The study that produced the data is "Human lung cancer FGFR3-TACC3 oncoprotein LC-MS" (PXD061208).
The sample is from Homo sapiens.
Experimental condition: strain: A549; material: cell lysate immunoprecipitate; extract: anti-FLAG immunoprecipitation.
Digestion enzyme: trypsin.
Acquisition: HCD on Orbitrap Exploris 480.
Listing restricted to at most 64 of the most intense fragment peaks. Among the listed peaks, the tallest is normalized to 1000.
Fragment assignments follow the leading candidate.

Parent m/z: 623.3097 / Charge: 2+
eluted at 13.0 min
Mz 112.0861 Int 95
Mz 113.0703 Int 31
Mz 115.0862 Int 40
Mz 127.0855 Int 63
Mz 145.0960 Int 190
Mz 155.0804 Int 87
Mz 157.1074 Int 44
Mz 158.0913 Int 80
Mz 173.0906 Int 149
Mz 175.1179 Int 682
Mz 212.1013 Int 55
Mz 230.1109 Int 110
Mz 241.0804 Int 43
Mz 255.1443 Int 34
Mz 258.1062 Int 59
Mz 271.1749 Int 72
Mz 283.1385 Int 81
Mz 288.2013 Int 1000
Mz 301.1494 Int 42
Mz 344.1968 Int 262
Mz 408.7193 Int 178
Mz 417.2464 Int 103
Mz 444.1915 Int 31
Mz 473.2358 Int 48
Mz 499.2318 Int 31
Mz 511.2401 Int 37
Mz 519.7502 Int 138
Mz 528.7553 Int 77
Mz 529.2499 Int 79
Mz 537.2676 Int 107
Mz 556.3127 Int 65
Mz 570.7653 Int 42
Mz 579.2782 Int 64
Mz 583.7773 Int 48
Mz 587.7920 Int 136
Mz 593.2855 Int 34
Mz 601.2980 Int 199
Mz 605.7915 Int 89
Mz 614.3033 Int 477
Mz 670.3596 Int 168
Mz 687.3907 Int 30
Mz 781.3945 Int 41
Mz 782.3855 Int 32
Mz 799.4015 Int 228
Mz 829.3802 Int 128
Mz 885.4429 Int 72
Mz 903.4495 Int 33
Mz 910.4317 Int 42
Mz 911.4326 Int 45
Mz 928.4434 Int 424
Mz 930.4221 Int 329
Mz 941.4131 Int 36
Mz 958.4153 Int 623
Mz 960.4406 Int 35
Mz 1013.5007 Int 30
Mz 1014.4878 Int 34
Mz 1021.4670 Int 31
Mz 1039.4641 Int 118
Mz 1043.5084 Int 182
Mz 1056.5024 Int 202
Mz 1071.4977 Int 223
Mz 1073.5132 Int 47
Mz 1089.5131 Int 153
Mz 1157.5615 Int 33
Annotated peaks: 175.12 y1 | 288.20 y2 | 417.25 y3 | 687.39 y5 | 344.20 y5++ | 408.72 y6++ | 473.24 y7++ | 1073.51 y8 | 537.27 y8++ | 587.79 y9++ | 173.09 b2 | 301.15 b3 | 829.38 b7 | 958.42 b8 | 1071.50 b9 | 157.11 y1-H2O | 158.09 y1-NH3 | 271.17 y2-NH3 | 556.31 y4-NH3 | 670.36 y5-NH3 | 799.40 y6-NH3 | 928.44 y7-NH3 | 1056.50 y8-NH3 | 528.76 y8-NH3++ | 1157.56 y9-NH3 | 579.28 y9-NH3++ | 155.08 b2-H2O | 283.14 b3-H2O | 145.10 a2 | 930.42 a8 | 1043.51 a9 | 614.30 p-H2O++ | 212.10 internal TQ-H2O | 230.11 internal TQ | 258.11 internal QE | 112.09 imm. R-NH3
Putative IDs:
1. ATQEENRELR | confident
Mods: none
Monoisotopic mass: 1244.6109 Da
Precursor error: -4.9 ppm
Intensity explained: 81%
Backbone bonds with an ion: 8 of 9
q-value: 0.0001
From protein: Transforming acidic coiled-coil-containing protein 3 (TACC3, Q9Y6A5)
Taxon: Homo sapiens
Order not shown by the fragments: N6-R7